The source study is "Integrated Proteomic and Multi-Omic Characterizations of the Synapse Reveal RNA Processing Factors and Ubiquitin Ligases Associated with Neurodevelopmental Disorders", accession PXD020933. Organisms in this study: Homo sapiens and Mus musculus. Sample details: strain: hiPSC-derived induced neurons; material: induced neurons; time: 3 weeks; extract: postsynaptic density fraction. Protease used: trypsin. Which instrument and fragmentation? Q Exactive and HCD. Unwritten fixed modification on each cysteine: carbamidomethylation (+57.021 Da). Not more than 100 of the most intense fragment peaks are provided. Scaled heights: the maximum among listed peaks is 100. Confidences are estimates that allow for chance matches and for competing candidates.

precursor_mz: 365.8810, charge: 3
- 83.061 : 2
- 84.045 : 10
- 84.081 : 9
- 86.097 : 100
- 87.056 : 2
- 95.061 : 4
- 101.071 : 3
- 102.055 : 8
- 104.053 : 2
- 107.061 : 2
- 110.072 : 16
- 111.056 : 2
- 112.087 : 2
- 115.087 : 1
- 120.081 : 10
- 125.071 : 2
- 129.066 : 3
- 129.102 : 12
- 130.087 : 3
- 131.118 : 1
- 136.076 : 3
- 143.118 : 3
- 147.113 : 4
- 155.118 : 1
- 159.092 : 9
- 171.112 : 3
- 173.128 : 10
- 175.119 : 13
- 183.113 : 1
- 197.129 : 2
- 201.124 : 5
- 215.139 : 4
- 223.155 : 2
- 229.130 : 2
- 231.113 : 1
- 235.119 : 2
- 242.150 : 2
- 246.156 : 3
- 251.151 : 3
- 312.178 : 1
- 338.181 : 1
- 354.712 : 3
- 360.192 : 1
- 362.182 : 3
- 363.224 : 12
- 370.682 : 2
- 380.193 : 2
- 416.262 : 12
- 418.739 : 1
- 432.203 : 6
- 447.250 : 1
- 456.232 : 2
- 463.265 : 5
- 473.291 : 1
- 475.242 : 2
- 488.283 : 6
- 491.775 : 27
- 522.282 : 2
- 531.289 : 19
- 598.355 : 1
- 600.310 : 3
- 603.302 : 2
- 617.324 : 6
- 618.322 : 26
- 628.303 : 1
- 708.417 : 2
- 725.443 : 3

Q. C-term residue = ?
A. Arginine (R)

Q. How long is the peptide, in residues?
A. 10 residues.

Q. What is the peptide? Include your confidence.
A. {"LGAEPTVRPR": "98%"}

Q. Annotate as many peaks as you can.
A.
175.119  y1 +R
725.443  y6
363.224  y6²⁺
463.265  y8²⁺ +AE
491.775  y9²⁺ +G
171.112  b2 +LG
242.150  b3 +A
708.417  y6-NH3
354.712  y6-NH3²⁺
418.739  y7-H2O²⁺
143.118  a2
101.071  GA-CO internal
129.066  GA internal
173.128  TV-CO internal
183.113  TV-H2O internal
201.124  TV internal
84.045  imm(E-H2O)
86.097  imm(L/I)
102.055  imm(E)
112.087  imm(R-NH3)

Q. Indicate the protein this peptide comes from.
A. Tau-tubulin kinase 1 (TTBK1, Q5TCY1, Homo sapiens), residues 587 to 596.